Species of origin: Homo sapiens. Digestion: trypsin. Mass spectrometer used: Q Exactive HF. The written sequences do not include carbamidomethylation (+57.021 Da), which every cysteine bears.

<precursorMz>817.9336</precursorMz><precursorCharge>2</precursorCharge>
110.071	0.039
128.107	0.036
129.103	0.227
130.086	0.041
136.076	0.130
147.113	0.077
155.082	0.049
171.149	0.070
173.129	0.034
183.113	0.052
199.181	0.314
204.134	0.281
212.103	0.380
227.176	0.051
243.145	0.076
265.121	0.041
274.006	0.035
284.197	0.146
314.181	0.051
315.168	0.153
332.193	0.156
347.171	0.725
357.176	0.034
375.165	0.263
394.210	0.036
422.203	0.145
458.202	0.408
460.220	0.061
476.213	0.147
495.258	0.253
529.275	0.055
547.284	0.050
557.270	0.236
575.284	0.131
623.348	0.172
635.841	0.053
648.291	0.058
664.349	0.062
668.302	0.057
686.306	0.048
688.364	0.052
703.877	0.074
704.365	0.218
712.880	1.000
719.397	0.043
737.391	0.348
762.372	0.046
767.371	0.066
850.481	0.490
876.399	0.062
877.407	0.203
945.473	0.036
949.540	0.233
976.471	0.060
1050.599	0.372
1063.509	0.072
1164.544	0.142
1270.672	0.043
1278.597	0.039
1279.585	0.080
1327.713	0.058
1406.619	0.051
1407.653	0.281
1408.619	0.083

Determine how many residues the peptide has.
Number of residues: 15.

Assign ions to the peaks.
y1 (147.11) | y2 (204.13) | y3 (332.19) | y4 (495.26) | y5 (623.35) | y6 (737.39) | y7 (850.48) | y8 (949.54) | y9 (1050.60) | y11 (1270.67) | y11²⁺ (635.84) | y12 (1327.71) | y12²⁺ (664.35) | y13²⁺ (712.88) | b5 (422.20) | b7 (686.31) | y1-H2O (129.10) | y1-NH3 (130.09) | y3-H2O (314.18) | y3-NH3 (315.17) | y13-H2O²⁺ (703.88) | y13-NH3²⁺ (704.37) | b4-H2O (347.17) | b7-H2O (668.30) | b8-H2O (767.37) | a2 (183.11) | a5 (394.21) | PG internal (155.08) | PGG internal (212.10) | NK internal (243.15) | PGGY internal (375.17) | PGGYT internal (476.21) | PGGYTV internal (575.28) | immonium Y (136.08)

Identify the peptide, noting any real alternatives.
[-17.0265]-QVPGGYTVINKYQGK
Probability correct: 0.99

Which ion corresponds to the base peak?
The identity of the m/z 712.880 peak is y13²⁺: the last 13 residues (PGGYTVINKYQGK), charge 2+.

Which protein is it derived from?
Homogentisate 1,2-dioxygenase (HGD, Q93099), residues 238 to 252.

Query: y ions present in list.
y1, y2, y3, y4, y5, y6, y7, y8, y9, y11, y12 and y13.